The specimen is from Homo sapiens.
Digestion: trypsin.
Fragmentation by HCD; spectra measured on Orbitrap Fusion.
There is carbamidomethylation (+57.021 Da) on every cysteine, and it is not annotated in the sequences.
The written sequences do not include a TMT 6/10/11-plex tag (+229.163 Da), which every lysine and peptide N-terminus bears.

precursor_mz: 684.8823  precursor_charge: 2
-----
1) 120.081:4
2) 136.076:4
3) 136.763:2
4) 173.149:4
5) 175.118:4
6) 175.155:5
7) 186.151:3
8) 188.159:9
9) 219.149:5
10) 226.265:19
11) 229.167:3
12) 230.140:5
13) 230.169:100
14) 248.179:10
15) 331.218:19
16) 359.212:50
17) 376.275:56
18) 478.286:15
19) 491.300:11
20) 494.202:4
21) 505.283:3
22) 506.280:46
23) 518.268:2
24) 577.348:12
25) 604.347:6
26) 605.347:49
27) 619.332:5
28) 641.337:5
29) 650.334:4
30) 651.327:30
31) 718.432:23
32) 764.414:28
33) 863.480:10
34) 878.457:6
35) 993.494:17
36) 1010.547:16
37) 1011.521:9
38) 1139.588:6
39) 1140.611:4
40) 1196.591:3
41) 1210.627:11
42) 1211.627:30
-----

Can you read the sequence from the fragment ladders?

The precursor ion (m/z 684.8823, charge 2+) has a neutral mass of 1367.750 Da.

y ions: C-terminus first, starting mass water plus a proton (19.018):
y1 376.275: +357.257 = K(+229.16)
y2 491.300: +115.025 = D
y3 651.327: +160.027 = C(+57.02)
y4 764.414: +113.087 = L/I
y5 863.480: +99.066 = V
y6 1010.547: +147.067 = F
Spacing between the final y ion and MH+: 358.21 = E with the terminal +229.16

b ladder as read from the N-terminus, with a proton (1.007) as the base:
b1 359.212: +358.205 = E with the terminal +229.16
b2 506.280: +147.068 = F
b3 605.347: +99.067 = V
b4 718.432: +113.085 = L/I
b5 878.457: +160.025 = C(+57.02)
b6 993.494: +115.037 = D
From the last b ion up to MH+ less water: 357.25 = K(+229.16)

EFVICDK matches; calculated mass 1367.752 Da. Telling L from I takes more than these masses.

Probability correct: 99%
Ions assigned: y1 = 376.275, y2 = 491.300, y3 = 651.327, y4 = 764.414, y5 = 863.480, y6 = 1010.547, b1 = 359.212, b2 = 506.280, b3 = 605.347, b4 = 718.432, b5 = 878.457, b6 = 993.494, a1 = 331.218, a2 = 478.286, a3 = 577.348, Imm-F = 120.081, tag ion = 230.169